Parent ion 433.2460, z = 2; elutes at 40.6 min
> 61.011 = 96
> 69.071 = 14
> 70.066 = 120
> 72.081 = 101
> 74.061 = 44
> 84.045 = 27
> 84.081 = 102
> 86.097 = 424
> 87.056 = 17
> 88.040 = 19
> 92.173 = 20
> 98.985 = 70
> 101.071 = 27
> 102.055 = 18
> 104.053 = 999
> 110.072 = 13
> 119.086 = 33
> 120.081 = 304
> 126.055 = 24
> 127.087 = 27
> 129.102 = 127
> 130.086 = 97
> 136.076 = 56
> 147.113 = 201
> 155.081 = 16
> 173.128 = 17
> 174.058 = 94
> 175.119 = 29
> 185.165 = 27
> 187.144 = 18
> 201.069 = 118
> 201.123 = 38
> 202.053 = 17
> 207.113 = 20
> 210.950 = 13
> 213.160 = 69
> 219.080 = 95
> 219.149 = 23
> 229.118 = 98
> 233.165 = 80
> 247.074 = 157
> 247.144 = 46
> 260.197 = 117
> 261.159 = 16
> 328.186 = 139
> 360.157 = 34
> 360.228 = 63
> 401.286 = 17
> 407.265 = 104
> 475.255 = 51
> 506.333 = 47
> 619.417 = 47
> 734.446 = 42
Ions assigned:
- y1 +K, 147.113
- y2 +I, 260.197
- y3 +F, 407.265
- y4 +V, 506.333
- y5 +L, 619.417
- y6 +D, 734.446
- b2 +MD, 247.074
- b3 +L, 360.157
- y1-H2O, 129.102
- y1-NH3, 130.086
- a2, 219.080
- internal-LV-CO, 185.165
- internal-DL-CO, 201.123
- internal-LV, 213.160
- internal-VF-CO, 219.149
- internal-DL, 229.118
- internal-FI-CO, 233.165
- internal-VF, 247.144
- internal-FI, 261.159
- internal-DLV, 328.186
- internal-LVF, 360.228
- internal-DLVF, 475.255
- Imm-V, 72.081
- Imm-K-NH3, 84.081
- Imm-L/I, 86.097
- Imm-D, 88.040
- Imm-M, 104.053
- Imm-F, 120.081
Possible identities: {"MDLVFIK": 0.99}
Mods: none
Formula: C41H68N8O10S
Precursor mass error: -0.5 ppm
Protein: 7,8-dihydroneopterin aldolase (folB, B6EM13)
Neutral mass: 864.477 Da

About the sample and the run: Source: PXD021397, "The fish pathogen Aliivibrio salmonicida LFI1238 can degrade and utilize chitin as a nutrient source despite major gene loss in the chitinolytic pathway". Organism: Aliivibrio salmonicida LFI1238. Cultures in minimal medium with 1% beta-chitin harvested at mid-exponential phase; supernatant, pellet and chitin-bound fractions; BugBuster lysis, TCA precipitation, short SDS-gel cleanup, in-gel trypsin digestion, C18 ZipTip; label-free LC-MS/MS on Q Exactive. Experimental condition: strain: LFI1238; medium: minimal medium with 1% beta-chitin as sole carbon source; time: mid-exponential phase. Digestion enzyme: trypsin. Instrument and fragmentation method: Q Exactive, HCD.